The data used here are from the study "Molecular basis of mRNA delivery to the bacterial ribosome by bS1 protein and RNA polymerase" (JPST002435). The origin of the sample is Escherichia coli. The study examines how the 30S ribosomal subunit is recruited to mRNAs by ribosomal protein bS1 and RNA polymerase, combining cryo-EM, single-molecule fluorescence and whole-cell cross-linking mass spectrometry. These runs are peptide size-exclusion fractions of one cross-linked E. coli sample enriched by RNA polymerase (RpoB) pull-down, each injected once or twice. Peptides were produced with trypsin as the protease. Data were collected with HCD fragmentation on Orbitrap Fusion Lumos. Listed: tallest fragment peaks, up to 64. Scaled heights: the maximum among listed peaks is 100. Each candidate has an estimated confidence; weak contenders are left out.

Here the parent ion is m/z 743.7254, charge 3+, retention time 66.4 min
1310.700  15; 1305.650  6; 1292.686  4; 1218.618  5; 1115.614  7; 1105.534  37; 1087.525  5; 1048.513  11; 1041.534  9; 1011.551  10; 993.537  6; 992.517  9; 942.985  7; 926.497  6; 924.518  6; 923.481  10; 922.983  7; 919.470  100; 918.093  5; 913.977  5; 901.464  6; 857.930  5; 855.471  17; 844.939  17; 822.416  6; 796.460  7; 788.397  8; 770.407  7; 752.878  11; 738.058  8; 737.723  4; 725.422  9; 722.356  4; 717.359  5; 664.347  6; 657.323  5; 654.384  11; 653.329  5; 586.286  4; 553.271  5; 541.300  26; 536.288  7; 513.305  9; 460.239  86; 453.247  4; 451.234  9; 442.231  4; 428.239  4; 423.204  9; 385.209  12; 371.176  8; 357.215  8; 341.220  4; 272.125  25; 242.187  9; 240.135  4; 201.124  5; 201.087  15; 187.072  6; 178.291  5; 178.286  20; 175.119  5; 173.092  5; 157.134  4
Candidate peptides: {"GE[Methyl]AIGVIAAQSIGEPGTQLTM[Oxidation]R": "fairly confident"}
Monoisotopic mass: 2228.1471 Da
Error: +3.3 ppm
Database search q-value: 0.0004
Observed mass: 2228.154 Da
Assigned peaks:
- 173.092: a2
- 175.119: y1
- 187.072: internal GE
- 201.087: b2
- 201.124: internal SI
- 272.125: b3
- 341.220: internal AIGV
- 357.215: a4
- 385.209: b4
- 423.204: y3
- 428.239: y8-CH4SO 2+
- 442.231: b5
- 451.234: y8-H2O 2+
- 460.239: y8 2+
- 513.305: a6
- 536.288: y4
- 541.300: b6
- 553.271: y10 2+
- 653.329: y12 2+
- 654.384: b7
- 664.347: y5
- 717.359: y13 2+
- 725.422: b8
- 737.723: precursor-H2O 3+
- 738.058: precursor-H2O 3+ isotope
- 752.878: y14 2+
- 788.397: y15 2+
- 796.460: b9
- 822.416: y7
- 844.939: y16 2+
- 855.471: y8-CH4SO
- 901.464: y8-H2O
- 913.977: y18-H2O 2+
- 919.470: y8
- 922.983: y18 2+
- 923.481: y18 2+ isotope
- 924.518: b10
- 993.537: b11-H2O
- 1011.551: b11
- 1041.534: y10-CH4SO
- 1048.513: y9
- 1087.525: y10-H2O
- 1105.534: y10
- 1218.618: y11
- 1292.686: b14-H2O
- 1305.650: y12
- 1310.700: b14